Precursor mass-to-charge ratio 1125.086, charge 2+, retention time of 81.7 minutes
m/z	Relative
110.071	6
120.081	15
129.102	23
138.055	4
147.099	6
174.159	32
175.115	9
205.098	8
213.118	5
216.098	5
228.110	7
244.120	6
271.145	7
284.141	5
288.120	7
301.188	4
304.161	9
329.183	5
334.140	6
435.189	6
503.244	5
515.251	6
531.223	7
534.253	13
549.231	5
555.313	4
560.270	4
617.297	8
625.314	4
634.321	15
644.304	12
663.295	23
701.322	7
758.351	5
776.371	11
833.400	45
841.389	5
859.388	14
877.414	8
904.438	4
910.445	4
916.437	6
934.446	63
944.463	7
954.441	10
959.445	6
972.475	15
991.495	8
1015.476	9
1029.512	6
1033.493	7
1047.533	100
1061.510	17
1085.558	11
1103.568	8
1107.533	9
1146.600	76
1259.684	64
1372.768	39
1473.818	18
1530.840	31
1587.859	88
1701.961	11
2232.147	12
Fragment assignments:
120.08 imm(F)
205.10 b(2)
216.10 internal TGG
288.12 internal GET
304.16 y(2)
329.18 internal TGGL
334.14 b(3)
435.19 b(4)
531.22 b(6)-18
534.25 y(4)
549.23 b(6)
644.30 b(7)-18
663.30 y(5)
701.32 b(8)-18
758.35 b(9)-18
833.40 y(7)
859.39 b(10)-18
877.41 b(10)
916.44 y(8)-18
934.45 y(8)
972.48 b(11)-18
1047.53 y(9)
1085.56 b(12)-18
1103.57 b(12)
1146.60 y(10)
1259.68 y(11)
1372.77 y(12)
1530.84 y(14)
1587.86 y(15)
ID: FGETGGLGGTLLVLTGIETEER [99%]
Formula: C98H161N25O35; Explained intensity: 70%; Backbone bonds with an ion: 15 of 21; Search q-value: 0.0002

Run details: Digest: trypsin.